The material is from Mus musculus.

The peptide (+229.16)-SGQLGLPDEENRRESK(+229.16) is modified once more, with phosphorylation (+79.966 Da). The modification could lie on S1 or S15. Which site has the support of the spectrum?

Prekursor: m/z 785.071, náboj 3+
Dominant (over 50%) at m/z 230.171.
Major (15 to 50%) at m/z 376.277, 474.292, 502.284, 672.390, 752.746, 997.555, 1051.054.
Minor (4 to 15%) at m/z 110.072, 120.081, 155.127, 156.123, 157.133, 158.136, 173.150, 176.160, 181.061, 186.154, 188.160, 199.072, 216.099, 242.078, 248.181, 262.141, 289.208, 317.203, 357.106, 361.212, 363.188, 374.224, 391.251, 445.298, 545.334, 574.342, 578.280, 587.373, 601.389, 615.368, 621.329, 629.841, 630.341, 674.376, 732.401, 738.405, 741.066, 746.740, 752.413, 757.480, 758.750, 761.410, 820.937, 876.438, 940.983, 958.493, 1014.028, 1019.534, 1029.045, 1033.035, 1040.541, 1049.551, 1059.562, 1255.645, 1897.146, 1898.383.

Putting the modification on S15 matches b3 at 502.284, b5 at 672.390 and b8 at 997.555; putting it on S1 does not. The modification is placed on S15, which gives (+229.16)-SGQLGLPDEENRRES(+79.97)K(+229.16).

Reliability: very high, 99%
What each peak is: 376.277 is y1; 317.203 is b1; 374.224 is b2; 502.284 is b3; 615.368 is b4; 672.390 is b5; 997.555 is b8; 1255.645 is b10; 445.298 is y2-H3PO4; 574.342 is y3-H3PO4; 629.841 is y8-H3PO4^2; 820.937 is y12-H3PO4^2; 289.208 is a1; 474.292 is a3; 587.373 is a4; 752.413 is prec-H3PO4^3; 230.171 is whole tag